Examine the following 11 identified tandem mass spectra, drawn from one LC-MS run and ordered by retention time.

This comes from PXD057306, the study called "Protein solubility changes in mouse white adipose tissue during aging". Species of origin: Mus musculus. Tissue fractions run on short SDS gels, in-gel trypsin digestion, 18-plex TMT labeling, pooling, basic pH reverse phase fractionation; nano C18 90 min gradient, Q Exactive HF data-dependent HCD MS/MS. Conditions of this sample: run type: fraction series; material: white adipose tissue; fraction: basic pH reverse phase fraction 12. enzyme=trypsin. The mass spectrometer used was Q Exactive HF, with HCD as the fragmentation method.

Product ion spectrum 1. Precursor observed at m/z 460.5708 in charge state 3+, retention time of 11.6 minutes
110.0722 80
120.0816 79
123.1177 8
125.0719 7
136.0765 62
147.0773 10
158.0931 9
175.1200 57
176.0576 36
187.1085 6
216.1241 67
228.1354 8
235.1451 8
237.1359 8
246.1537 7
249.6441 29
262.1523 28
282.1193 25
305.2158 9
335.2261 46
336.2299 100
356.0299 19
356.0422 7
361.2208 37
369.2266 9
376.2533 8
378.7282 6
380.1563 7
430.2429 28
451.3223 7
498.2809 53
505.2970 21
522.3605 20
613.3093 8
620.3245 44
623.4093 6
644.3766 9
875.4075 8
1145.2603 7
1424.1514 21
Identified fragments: 175.1200 = y_1 +R | 262.1523 = y_2 +S | 361.2208 = y_3 +V | 498.2809 = y_4 +H | 249.6441 = y_4^2+ | 613.3093 = y_5 +D | 875.4075 = y_7 +DF | 376.2533 = b_1 +[TMTpro]-A | 505.2970 = b_2 +E | 620.3245 = b_3 +D | 158.0931 = y_1-NH3 | 187.1085 = int. VS | 237.1359 = int. HV | 110.0722 = H immonium | 120.0816 = F immonium | 305.2158 = tag ion
Best candidate: [TMTpro]-AEDFDHVSR
Assignment confidence: near certain
Monoisotopic mass: 1378.6802 Da; Share of listed intensity explained: 48%; Source protein: OTU domain-containing protein 4 (Otud4, B2RRE7); Protein's organism: Mus musculus

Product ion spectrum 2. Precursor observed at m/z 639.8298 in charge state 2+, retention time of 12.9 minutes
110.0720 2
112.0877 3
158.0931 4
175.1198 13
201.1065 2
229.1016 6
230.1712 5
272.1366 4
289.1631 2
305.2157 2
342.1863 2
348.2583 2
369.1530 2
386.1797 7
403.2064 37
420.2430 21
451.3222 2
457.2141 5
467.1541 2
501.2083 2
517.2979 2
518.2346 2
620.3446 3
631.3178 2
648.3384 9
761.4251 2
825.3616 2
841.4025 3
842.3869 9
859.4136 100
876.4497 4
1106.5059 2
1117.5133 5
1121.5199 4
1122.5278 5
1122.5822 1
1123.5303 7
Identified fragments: 175.1198 = y_1 +R | 289.1631 = y_2 +N | 403.2064 = y_3 +N | 518.2346 = y_4 +D | 631.3178 = y_5 +I | 859.4136 = y_7 +PM | 420.2430 = b_1 +[TMTpro]-D | 517.2979 = b_2 +P | 648.3384 = b_3 +M | 761.4251 = b_4 +I | 876.4497 = b_5 +D | 158.0931 = y_1-NH3 | 272.1366 = y_2-NH3 | 386.1797 = y_3-NH3 | 501.2083 = y_4-NH3 | 841.4025 = y_7-H2O | 842.3869 = y_7-NH3 | 620.3446 = a_3 | 201.1065 = int. PM-CO | 229.1016 = int. PM | 342.1863 = int. PMI | 457.2141 = int. PMID | 112.0877 = R-NH3 immonium | 305.2157 = tag ion
Best candidate: [TMTpro]-DPMIDNNR
Assignment confidence: near certain
Monoisotopic mass: 1277.6359 Da; Share of listed intensity explained: 86%; Source protein: Protein arginine N-methyltransferase 5 (Prmt5, Q8CIG8); Protein's organism: Mus musculus

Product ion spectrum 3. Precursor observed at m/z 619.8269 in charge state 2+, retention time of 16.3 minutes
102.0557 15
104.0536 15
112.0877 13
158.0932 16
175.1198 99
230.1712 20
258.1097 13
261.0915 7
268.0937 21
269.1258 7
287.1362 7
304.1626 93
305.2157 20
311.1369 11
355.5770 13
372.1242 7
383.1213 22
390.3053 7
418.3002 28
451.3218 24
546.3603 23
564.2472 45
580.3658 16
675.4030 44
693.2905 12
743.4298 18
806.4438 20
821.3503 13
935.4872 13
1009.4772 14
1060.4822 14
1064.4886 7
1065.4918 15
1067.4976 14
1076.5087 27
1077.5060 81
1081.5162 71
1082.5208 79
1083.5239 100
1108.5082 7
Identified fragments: 175.1198 = y_1 +R | 304.1626 = y_2 +E | 564.2472 = y_4 +ME | 693.2905 = y_5 +E | 821.3503 = y_6 +Q | 418.3002 = b_1 +[TMTpro]-I | 546.3603 = b_2 +Q | 675.4030 = b_3 +E | 806.4438 = b_4 +M | 935.4872 = b_5 +E | 158.0932 = y_1-NH3 | 287.1362 = y_2-NH3 | 390.3053 = a_1 | 102.0557 = E immonium | 104.0536 = M immonium | 112.0877 = R-NH3 immonium | 305.2157 = tag ion
Best candidate: [TMTpro]-IQEMEER
Assignment confidence: near certain
Monoisotopic mass: 1237.6297 Da; Share of listed intensity explained: 44%

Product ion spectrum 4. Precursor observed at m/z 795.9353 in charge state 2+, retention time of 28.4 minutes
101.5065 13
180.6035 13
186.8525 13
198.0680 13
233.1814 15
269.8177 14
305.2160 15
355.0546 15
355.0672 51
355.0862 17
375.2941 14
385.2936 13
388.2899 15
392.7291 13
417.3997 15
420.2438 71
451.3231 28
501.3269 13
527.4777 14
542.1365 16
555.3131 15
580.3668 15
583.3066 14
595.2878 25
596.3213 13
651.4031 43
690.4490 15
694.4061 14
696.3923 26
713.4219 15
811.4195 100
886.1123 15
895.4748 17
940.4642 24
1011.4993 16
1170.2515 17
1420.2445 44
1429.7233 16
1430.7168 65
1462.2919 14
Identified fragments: 451.3231 = y_1 +K[TMTpro] | 580.3668 = y_2 +E | 651.4031 = y_3 +A | 895.4748 = y_5 +DE | 420.2438 = b_1 +[TMTpro]-D | 583.3066 = b_2 +Y | 696.3923 = b_3 +I | 811.4195 = b_4 +D | 940.4642 = b_5 +E | 1011.4993 = b_6 +A | 555.3131 = a_2 | 305.2160 = tag ion
Best candidate: [TMTpro]-DYIDEAEK[TMTpro]
Assignment confidence: near certain
Monoisotopic mass: 1589.8434 Da; Share of listed intensity explained: 42%; Source protein: Laminin subunit alpha-2 (Lama2, Q60675); Protein's organism: Mus musculus

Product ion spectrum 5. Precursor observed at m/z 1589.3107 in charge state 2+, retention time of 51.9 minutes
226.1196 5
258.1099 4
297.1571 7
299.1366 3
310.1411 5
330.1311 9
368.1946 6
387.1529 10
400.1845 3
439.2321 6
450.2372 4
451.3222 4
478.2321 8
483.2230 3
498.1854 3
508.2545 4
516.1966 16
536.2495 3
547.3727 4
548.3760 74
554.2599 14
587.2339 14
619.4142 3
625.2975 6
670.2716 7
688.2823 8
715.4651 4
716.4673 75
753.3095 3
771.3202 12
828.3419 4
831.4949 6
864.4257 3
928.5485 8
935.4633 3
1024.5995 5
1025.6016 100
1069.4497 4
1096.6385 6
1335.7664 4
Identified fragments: 451.3222 = y_1 +K[TMTpro] | 548.3760 = y_2 +P | 619.4142 = y_3 +A | 716.4673 = y_4 +P | 831.4949 = y_5 +D | 928.5485 = y_6 +P | 1025.6016 = y_7 +P | 1096.6385 = y_8 +A | 1335.7664 = y_11 +PAA | 330.1311 = b_3 +[Acetyl]-SEA | 387.1529 = b_4 +G | 516.1966 = b_5 +E | 587.2339 = b_6 +A | 688.2823 = b_7 +T | 498.1854 = b_5-H2O | 670.2716 = b_7-H2O | 771.3202 = b_8-H2O | 828.3419 = b_9-H2O | 226.1196 = int. PQ | 258.1099 = int. EAG | 297.1571 = int. PQA | 310.1411 = int. PPD | 368.1946 = int. PQAA | 439.2321 = int. PQAAA | 478.2321 = int. PPDPA | 554.2599 = int. PQAAAD
Best candidate: [Acetyl]-SEAGEATTGGTTLPQAAADAPAAAPPDPAPK[TMTpro]
Assignment confidence: very likely
Monoisotopic mass: 3176.5798 Da; Share of listed intensity explained: 89%; Source protein: Y-box-binding protein 3 (Ybx3, Q9JKB3); Protein's organism: Mus musculus

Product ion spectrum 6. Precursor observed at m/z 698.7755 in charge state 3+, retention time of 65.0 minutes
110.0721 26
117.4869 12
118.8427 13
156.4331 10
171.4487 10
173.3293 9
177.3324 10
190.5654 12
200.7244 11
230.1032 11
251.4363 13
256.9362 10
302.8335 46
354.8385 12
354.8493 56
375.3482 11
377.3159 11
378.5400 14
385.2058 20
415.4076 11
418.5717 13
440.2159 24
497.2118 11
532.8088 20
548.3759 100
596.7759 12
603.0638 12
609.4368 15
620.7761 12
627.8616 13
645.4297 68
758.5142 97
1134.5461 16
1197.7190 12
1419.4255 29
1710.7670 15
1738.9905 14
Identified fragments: 548.3759 = y_2 +PK[TMTpro] | 645.4297 = b_3 +[TMTpro]-LLN | 758.5142 = b_4 +I | 1197.7190 = b_8 | 440.2159 = int. PIND | 110.0721 = H immonium
Best candidate: [TMTpro]-LLNIPINDIVHPK[TMTpro]
Assignment confidence: very likely
Monoisotopic mass: 2093.2858 Da; Share of listed intensity explained: 40%; Source protein: DnaJ homolog subfamily B member 13 (Dnajb13, Q80Y75); Protein's organism: Mus musculus

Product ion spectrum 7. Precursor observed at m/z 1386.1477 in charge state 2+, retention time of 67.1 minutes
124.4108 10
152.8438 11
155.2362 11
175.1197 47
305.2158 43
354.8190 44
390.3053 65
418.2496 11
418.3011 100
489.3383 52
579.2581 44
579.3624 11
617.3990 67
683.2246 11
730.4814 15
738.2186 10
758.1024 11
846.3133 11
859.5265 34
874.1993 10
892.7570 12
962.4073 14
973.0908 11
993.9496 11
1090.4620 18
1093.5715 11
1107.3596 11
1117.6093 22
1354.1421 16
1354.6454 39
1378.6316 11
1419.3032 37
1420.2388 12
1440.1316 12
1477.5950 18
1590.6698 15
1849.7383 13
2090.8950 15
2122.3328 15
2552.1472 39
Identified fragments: 175.1197 = y_1 +R | 579.2581 = y_5 | 418.3011 = b_1 +[TMTpro]-I | 489.3383 = b_2 +A | 617.3990 = b_3 +Q | 730.4814 = b_4 +L | 859.5265 = b_5 +E | 1117.6093 = b_7 +EE | 962.4073 = y_9-CH4SO | 1090.4620 = y_10-CH4SO | 1477.5950 = y_13-CH4SO | 1590.6698 = y_14-CH4SO | 2090.8950 = y_18-CH4SO | 390.3053 = a_1 | 1354.1421 = p-CH4SO^2+ | 305.2158 = tag ion | 1354.6454 = p-CH4SO^2+ 13C
Best candidate: [TMTpro]-IAQLEEELEEEQGNM[Oxidation]EAMSDR
Assignment confidence: very likely
Monoisotopic mass: 2770.2598 Da; Share of listed intensity explained: 64%; Source protein: Myosin-11 (Myh11, O08638); Protein's organism: Mus musculus

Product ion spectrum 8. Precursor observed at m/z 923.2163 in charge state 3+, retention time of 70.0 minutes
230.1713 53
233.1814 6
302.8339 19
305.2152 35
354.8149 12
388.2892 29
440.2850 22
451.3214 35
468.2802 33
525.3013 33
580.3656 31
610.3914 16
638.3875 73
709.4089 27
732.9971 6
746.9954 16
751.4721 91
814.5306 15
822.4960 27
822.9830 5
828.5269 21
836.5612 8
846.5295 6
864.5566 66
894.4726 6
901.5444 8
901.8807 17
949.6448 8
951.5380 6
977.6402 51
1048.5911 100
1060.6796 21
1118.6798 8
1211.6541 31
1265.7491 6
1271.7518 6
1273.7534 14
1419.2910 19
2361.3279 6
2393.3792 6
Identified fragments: 451.3214 = y_1 +K[TMTpro] | 580.3656 = y_2 +E | 709.4089 = y_3 +E | 822.4960 = y_4 +I | 951.5380 = y_5 +E | 1048.5911 = y_6 +P | 1211.6541 = y_7 +Y | 468.2802 = b_1 +[TMTpro]-Y | 525.3013 = b_2 +G | 638.3875 = b_3 +L | 751.4721 = b_4 +L | 864.5566 = b_5 +I | 977.6402 = b_6 +L | 1060.6796 = b_7-CH4SO | 440.2850 = a_1 | 610.3914 = a_3 | 836.5612 = a_5 | 949.6448 = a_6 | 901.8807 = p-CH4SO^3+ | 305.2152 = tag ion
Best candidate: [TMTpro]-YGLLILM[Oxidation]K[TMTpro]YPEIEEK[TMTpro]
Assignment confidence: near certain
Monoisotopic mass: 2766.6063 Da; Share of listed intensity explained: 73%; Source protein: Cytochrome P450 2E1 (Cyp2e1, Q05421); Protein's organism: Mus musculus

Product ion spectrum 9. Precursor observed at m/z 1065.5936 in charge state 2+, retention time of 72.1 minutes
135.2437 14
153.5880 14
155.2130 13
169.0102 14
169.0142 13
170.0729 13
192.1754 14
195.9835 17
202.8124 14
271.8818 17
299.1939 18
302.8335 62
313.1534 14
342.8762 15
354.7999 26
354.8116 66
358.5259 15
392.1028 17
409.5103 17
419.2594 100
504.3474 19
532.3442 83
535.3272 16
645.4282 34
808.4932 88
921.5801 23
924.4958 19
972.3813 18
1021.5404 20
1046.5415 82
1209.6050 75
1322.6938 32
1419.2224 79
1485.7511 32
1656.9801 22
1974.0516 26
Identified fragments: 1046.5415 = y_9 | 1209.6050 = y_10 +Y | 1322.6938 = y_11 +I | 1485.7511 = y_12 +Y | 419.2594 = b_1 +[TMTpro]-N | 532.3442 = b_2 +L | 645.4282 = b_3 +L | 808.4932 = b_4 +Y | 921.5801 = b_5 +I | 504.3474 = a_2 | 313.1534 = int. PQS
Best candidate: [TMTpro]-NLLYIYPQSLNFANR
Assignment confidence: very likely
Monoisotopic mass: 2129.1594 Da; Share of listed intensity explained: 50%; Source protein: Dedicator of cytokinesis protein 7 (Dock7, Q8R1A4); Protein's organism: Mus musculus

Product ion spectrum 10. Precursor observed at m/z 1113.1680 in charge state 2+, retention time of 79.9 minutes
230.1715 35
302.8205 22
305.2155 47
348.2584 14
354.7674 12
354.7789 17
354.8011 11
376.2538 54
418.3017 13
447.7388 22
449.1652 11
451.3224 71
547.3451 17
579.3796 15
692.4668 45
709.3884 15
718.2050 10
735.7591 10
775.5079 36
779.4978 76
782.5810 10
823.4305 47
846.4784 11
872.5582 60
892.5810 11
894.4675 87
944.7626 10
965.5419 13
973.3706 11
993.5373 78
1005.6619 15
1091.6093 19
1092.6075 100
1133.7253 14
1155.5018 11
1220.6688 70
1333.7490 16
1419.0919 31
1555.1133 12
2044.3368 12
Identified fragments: 451.3224 = y_1 +K[TMTpro] | 579.3796 = y_2 +Q | 692.4668 = y_3 +L | 779.4978 = y_4 +S | 892.5810 = y_5 +I | 1005.6619 = y_6 +L | 1133.7253 = y_7 +Q | 376.2538 = b_1 +[TMTpro]-A | 709.3884 = b_4 +FGE | 823.4305 = b_5 +N | 894.4675 = b_6 +A | 993.5373 = b_7 +V | 1092.6075 = b_8 +V | 1220.6688 = b_9 +Q | 1333.7490 = b_10 +L | 348.2584 = a_1 | 965.5419 = a_7 | 305.2155 = tag ion
Best candidate: [TMTpro]-AFGENAVVQLISLQK[TMTpro]
Assignment confidence: near certain
Monoisotopic mass: 2224.3076 Da; Share of listed intensity explained: 66%; Source protein: von Willebrand factor A domain-containing protein 5A (Vwa5a, Q99KC8); Protein's organism: Mus musculus

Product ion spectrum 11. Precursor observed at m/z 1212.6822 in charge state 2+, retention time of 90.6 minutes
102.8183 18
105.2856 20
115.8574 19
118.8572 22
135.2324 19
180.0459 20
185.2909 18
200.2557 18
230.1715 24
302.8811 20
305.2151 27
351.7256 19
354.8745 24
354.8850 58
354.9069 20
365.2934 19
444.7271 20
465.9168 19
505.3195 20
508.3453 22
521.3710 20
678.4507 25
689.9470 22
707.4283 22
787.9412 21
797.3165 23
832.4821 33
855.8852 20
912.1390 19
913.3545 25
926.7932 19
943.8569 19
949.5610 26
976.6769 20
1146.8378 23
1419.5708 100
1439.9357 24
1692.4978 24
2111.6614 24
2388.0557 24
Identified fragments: 508.3453 = y_2 +GK[TMTpro] | 678.4507 = y_4 +VA | 707.4283 = b_4 | 949.5610 = b_6 +EL | 305.2151 = tag ion
Best candidate: [TMTpro]-TTSLELFMYLNEVAGK[TMTpro]
Assignment confidence: very likely
Monoisotopic mass: 2423.3267 Da; Share of listed intensity explained: 12%; Source protein: Argininosuccinate synthase (Ass1, P16460); Protein's organism: Mus musculus